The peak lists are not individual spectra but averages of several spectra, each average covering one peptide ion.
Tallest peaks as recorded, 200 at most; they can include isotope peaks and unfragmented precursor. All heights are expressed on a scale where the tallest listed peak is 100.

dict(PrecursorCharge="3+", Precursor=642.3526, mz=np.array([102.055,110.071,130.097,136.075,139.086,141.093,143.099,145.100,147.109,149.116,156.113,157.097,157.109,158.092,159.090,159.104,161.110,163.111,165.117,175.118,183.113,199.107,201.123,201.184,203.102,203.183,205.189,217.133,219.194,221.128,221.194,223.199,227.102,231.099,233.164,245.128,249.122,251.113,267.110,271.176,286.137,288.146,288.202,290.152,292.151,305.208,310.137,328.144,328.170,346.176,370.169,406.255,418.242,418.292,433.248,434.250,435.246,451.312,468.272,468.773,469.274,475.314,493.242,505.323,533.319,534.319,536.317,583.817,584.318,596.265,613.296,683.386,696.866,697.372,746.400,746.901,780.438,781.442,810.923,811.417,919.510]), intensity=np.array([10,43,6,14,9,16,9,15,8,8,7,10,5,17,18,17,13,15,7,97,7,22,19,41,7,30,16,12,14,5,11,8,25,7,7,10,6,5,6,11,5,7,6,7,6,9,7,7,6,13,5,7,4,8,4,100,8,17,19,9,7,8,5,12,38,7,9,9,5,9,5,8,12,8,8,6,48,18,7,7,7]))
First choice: (itraq8)-EVPETERPFTFLR
Certainty: 99%
Modified residues: an iTRAQ 8-plex tag on the N-terminus
Chemical formula: C81[13C]7H137N22[15N]O25
Monoisotopic mass: 1924.0361 Da
Intensity explained: 46%
Backbone bonds with an ion: 8 of 12
Order not shown by the fragments: P3-E4, T5-R7, T10-F11
Ions assigned:
* 175.118 = y1
* 288.202 = y2
* 536.317 = y4
* 683.386 = y5
* 780.438 = y6
* 583.817 = y9++
* 696.866 = y11++
* 746.400 = y12++
* 434.250 = b1
* 533.319 = b2
* 157.109 = y1-H2O
* 158.092 = y1-NH3
* 271.176 = y2-NH3
* 418.242 = y3-NH3
* 919.510 = y7-NH3
* 406.255 = a1
* 505.323 = a2
* 310.137 = PET-H2O internal
* 328.144 = PET internal
* 328.170 = PFT-H2O internal
* 346.176 = PFT internal
* 493.242 = PFTF internal
* 613.296 = PETER internal
* 102.055 = immonium E
* 305.208 = tag ion
* 435.246 = b1 M+1
* 534.319 = b2 M+1
* 584.318 = y9++ M+1
* 697.372 = y11++ M+1
* 746.901 = y12++ M+1
* 781.442 = y6 M+1

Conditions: Organism(s): Arabidopsis thaliana. Fragmentation mode: HCD.